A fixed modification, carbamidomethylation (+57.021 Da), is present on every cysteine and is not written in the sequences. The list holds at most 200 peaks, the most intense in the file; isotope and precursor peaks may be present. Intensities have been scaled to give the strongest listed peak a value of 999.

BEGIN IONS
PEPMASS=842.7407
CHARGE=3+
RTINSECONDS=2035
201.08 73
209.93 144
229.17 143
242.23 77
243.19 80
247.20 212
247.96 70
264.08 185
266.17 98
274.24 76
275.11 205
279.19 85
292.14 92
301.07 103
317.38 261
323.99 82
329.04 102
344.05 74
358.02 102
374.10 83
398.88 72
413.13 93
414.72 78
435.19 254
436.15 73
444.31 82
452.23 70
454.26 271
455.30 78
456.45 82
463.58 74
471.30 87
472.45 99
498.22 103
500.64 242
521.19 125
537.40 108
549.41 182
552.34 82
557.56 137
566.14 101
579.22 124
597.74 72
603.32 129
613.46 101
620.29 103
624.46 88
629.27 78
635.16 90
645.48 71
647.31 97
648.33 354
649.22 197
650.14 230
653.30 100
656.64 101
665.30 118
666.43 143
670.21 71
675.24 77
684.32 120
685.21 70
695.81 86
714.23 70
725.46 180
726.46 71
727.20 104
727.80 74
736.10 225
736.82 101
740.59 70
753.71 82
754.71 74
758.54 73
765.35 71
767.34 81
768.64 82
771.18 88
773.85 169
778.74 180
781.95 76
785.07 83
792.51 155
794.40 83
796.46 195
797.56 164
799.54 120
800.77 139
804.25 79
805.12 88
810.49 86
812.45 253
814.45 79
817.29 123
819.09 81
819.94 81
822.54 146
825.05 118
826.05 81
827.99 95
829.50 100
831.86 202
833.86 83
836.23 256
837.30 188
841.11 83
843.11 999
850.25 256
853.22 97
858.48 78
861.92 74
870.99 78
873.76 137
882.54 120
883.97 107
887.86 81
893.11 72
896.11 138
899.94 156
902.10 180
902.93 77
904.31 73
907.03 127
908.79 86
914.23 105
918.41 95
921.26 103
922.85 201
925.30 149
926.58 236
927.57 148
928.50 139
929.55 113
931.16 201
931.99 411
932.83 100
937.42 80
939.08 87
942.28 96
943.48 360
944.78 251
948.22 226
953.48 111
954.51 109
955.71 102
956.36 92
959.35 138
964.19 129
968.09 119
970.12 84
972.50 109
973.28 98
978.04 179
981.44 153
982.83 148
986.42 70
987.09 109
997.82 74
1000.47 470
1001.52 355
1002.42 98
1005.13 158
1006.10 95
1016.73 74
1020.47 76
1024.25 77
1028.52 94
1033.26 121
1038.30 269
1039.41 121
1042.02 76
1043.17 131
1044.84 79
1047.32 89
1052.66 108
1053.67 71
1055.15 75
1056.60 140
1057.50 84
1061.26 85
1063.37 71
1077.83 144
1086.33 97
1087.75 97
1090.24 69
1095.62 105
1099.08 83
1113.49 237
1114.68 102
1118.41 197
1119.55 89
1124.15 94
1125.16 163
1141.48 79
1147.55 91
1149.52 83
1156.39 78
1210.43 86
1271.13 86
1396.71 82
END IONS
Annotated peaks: 1000.47: y10, 943.48: y9, 1001.52: y10 13C, 648.33: b5-NH3 or y19-H2O 3+, 454.26: y4, 1038.30: y20 2+, 317.38: y3, 850.25: y17 2+, 1113.49: b9 or y11, 650.14: y13 2+, 736.10: y15 2+, 1118.41: y21 2+, 796.46: y8, 264.08: a2, 725.46: y7, 792.51: b14 2+ or y16 2+, 981.44: y19 2+, 665.30: b5, 566.14: b4, 292.14: b2, 624.46: y6, 455.30: y4 13C, 726.46: y7 13C, 452.23: b3
Interpretation: QYCNVYDIGN(deam)GQIGFATAVHKGL - 80% or other - 20%
Precursor neutral mass: 2525.200 Da

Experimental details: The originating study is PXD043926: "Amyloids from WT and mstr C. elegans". Species sampled: Caenorhabditis elegans. Recorded for this sample: strain: N2; genotype: wild type; material: whole worms; time: young adult; extract: amyloid enrichment (water-recovered, NaCl-precipitated insoluble fraction). Cleaved with trypsin. Measured on Orbitrap Fusion Lumos (HCD). Fragment masses are of low resolution, good to about 0.5 m/z.